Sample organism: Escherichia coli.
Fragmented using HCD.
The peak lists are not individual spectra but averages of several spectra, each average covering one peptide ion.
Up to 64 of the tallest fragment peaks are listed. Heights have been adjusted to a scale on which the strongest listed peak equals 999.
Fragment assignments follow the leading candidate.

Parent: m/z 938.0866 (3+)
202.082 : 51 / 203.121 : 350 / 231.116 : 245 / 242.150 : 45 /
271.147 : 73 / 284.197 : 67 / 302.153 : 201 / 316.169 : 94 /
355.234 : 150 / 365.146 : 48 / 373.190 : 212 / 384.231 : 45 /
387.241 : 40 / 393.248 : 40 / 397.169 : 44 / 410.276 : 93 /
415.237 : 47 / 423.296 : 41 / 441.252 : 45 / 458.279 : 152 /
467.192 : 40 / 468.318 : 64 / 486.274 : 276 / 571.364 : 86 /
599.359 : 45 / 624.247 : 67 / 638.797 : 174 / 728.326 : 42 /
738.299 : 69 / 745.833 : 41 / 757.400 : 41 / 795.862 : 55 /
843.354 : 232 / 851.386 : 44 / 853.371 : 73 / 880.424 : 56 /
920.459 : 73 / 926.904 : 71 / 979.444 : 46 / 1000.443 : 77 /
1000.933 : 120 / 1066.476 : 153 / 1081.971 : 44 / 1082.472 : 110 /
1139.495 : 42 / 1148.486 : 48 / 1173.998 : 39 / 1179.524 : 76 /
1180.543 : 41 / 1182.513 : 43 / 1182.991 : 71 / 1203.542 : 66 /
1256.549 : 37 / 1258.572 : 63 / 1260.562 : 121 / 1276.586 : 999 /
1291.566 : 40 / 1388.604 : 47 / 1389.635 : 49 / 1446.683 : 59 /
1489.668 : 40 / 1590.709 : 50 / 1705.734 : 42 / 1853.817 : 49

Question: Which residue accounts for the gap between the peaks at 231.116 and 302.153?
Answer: Gap of 71.037 observed, consistent with residue mass 71.037 for alanine (A).

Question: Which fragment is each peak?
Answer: 203.121 a2, 231.116 b2, 302.153 b3, 1066.476 y9, 1260.562 y11, 1000.933 y17++ M+1, 1082.472 y18++ M+1, 1000.443 y17++, 853.371 y15++, 926.904 y16++, 1203.542 y10, 795.862 y14++, 1590.709 y14, 365.146 SNY internal, 1388.604 y12, 979.444 y8, 851.386 y7, 1081.971 y18++, 1182.513 y20++, 1139.495 b20++, 1705.734 y15, 1489.668 y13, 1291.566 y22++, 1173.998 y20-NH3++

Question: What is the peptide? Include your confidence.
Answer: MVAFSNYFFDTTQGHSQI[+31.9898]NGC[+57.0215]TVR 99%